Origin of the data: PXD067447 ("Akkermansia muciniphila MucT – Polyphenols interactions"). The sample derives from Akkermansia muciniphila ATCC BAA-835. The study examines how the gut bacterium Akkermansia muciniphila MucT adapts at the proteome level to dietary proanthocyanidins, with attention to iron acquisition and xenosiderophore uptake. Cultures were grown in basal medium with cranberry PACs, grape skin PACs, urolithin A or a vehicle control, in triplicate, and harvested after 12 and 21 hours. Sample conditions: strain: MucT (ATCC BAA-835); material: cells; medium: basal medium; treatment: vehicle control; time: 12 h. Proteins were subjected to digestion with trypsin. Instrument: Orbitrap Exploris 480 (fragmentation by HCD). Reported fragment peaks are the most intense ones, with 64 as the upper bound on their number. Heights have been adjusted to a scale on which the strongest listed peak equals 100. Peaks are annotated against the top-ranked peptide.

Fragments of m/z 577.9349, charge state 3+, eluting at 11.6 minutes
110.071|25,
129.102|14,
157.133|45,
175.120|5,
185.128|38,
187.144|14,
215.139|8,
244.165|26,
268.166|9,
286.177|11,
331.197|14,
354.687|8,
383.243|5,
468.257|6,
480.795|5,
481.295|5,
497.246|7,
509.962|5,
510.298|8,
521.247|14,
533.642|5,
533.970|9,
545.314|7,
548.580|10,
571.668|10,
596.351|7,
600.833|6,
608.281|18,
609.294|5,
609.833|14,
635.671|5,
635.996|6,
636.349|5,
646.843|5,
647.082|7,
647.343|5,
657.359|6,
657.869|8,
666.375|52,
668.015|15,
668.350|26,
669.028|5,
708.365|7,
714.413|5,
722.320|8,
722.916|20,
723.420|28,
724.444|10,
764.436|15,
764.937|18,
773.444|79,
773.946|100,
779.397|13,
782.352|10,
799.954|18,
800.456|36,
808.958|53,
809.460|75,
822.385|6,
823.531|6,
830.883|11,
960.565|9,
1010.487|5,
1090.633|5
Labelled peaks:
m/z 175.120: y1 +R
m/z 521.247: y5
m/z 608.281: y6 +S
m/z 722.320: y7 +N
m/z 782.352: y14++
m/z 830.883: y15++ +P
m/z 779.397: b7
m/z 1010.487: b9 +C(pam)G
m/z 647.343: b6-NH3
ID: APERPIDC(pam)GNSGTGMR
Posterior probability: 40%
Other candidates: none of these [60%]
Neutral mass: 1730.783 Da